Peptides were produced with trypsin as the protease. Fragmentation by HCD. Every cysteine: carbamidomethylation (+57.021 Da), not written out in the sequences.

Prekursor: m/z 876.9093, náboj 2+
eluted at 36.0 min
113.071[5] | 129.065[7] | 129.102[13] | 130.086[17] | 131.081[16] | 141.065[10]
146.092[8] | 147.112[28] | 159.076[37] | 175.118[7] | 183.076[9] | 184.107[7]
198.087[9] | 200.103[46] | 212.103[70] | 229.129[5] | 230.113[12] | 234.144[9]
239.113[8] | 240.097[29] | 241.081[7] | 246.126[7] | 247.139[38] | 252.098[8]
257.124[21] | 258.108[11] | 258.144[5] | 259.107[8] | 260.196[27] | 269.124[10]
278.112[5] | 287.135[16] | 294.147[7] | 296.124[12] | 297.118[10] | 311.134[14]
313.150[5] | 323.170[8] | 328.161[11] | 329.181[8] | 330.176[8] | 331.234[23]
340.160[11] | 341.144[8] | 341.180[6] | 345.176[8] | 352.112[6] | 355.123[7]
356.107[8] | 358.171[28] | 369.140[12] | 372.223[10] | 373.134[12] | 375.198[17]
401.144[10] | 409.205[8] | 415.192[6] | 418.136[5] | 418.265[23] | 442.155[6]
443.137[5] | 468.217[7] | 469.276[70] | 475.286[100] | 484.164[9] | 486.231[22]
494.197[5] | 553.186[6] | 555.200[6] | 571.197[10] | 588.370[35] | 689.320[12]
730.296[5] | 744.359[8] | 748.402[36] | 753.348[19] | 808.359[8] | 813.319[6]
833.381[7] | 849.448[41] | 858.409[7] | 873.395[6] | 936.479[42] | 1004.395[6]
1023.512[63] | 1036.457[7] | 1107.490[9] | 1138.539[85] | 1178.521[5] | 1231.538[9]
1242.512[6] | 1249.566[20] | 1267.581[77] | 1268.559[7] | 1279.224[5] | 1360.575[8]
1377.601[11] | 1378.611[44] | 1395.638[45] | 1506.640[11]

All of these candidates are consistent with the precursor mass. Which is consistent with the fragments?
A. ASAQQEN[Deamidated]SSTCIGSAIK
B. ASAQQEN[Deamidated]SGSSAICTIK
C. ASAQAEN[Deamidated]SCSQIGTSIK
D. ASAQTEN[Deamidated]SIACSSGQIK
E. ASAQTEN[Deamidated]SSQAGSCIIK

ASAQQEN[Deamidated]SSTCIGSAIK (A). The number of matched b and y ions is 18 for A, 12 for B, 6 for C, 6 for D and 7 for E.

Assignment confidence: 99%
Ion assignments:
| m/z | ion |
|---|---|
| 129.102 | y1-H2O |
| 130.086 | y1-NH3 |
| 131.081 | a2 |
| 141.065 | b2-H2O |
| 147.112 | y1 |
| 159.076 | b2 |
| 200.103 | int. AQ |
| 212.103 | b3-H2O |
| 229.129 | int. QQ-CO |
| 230.113 | b3 |
| 240.097 | int. QE-H2O |
| 257.124 | int. QQ |
| 258.108 | int. QE |
| 258.144 | int. IGS |
| 260.196 | y2 |
| 269.124 | int. SAQ-H2O |
| 287.135 | int. SAQ |
| 328.161 | int. AQQ |
| 329.181 | int. IGSA |
| 330.176 | a4 |
| 331.234 | y3 |
| 340.160 | b4-H2O |
| 341.144 | b4-NH3 |
| 355.123 | int. QEN[Deamidated]-H2O |
| 358.171 | b4 |
| 373.134 | int. QEN[Deamidated] |
| 415.192 | int. SAQQ |
| 418.265 | y4 |
| 468.217 | b5-H2O |
| 475.286 | y5 |
| 486.231 | b5 |
| 588.370 | y6 |
| 689.320 | y13-H2O²⁺ |
| 730.296 | b7 |
| 748.402 | y7 |
| 753.348 | y14-H2O²⁺ |
| 849.448 | y8 |
| 936.479 | y9 |
| 1023.512 | y10 |
| 1138.539 | y11 |
| 1249.566 | y12-H2O |
| 1267.581 | y12 |
| 1378.611 | y13-NH3 |
| 1395.638 | y13 |